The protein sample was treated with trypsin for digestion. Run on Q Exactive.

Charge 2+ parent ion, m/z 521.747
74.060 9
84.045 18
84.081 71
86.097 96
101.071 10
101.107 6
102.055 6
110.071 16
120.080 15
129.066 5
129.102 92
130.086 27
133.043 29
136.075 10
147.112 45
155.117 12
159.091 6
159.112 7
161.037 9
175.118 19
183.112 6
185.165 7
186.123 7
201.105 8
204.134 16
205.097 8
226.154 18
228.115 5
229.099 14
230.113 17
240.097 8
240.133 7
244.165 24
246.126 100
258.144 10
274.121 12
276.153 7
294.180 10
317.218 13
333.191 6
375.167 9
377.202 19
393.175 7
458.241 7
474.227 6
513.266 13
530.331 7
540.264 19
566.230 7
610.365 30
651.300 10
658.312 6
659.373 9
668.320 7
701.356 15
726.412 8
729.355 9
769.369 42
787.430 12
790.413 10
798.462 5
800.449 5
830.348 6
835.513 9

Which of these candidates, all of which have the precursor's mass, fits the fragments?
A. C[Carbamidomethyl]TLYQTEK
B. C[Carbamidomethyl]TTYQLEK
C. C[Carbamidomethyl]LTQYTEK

The answer is C[Carbamidomethyl]LTQYTEK, option C. Matched ions (b and y): 5 for A, 2 for B and 8 for C.

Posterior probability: 99%
Marked peaks:
246.13	a2
86.10	immonium L/I
129.10	y1-H2O
84.08	immonium K-NH3
147.11	y1
769.37	y6
133.04	a1
130.09	y1-NH3
377.20	y3
540.26	y4
84.05	immonium E-H2O
230.11	internal TQ
274.12	b2
136.08	immonium Y
651.30	y5-NH3
101.07	immonium Q
258.14	y2-H2O
375.17	b3
74.06	immonium T
668.32	y5
276.15	y2
393.18	internal TQY
101.11	immonium K
102.06	immonium E